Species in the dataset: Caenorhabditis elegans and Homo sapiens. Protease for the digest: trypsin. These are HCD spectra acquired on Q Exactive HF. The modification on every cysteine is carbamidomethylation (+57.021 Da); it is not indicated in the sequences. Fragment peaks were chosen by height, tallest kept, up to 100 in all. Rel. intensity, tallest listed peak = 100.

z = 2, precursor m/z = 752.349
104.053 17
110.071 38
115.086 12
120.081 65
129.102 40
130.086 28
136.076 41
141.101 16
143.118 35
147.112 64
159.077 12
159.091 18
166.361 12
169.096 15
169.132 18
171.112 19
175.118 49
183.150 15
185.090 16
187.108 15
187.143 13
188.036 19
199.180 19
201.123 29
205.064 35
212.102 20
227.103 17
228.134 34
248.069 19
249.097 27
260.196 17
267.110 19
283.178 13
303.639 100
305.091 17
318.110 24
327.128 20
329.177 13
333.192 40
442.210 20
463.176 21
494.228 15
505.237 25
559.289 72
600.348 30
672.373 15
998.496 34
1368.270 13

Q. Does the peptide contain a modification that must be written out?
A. Yes, the following: oxidation on M5.

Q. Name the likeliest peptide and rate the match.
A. GIGMM[+15.9949]PNDIPEWK
Estimated confidence: very likely, 90%
Next best: GIGM[+15.9949]MPNDIPEWK (long shot, 10%)
Positional isomers that this scan does not fully resolve.

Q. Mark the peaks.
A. {"y4": 559.289, "y1": 147.112, "y2": 333.192, "y1-18": 129.102, "a2": 143.118, "y8": 998.496, "b3": 228.134, "y1-17": 130.086, "internal-PND": 327.128, "b5-64": 442.210, "b2": 171.112, "immonium W": 159.091, "immonium M": 104.053, "y5": 672.373}

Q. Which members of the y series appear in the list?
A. y1, y2, y4, y5 and y8.

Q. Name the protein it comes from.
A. ATP-dependent RNA helicase DHX8 (DHX8, Q14562, Homo sapiens), residues 527 to 539.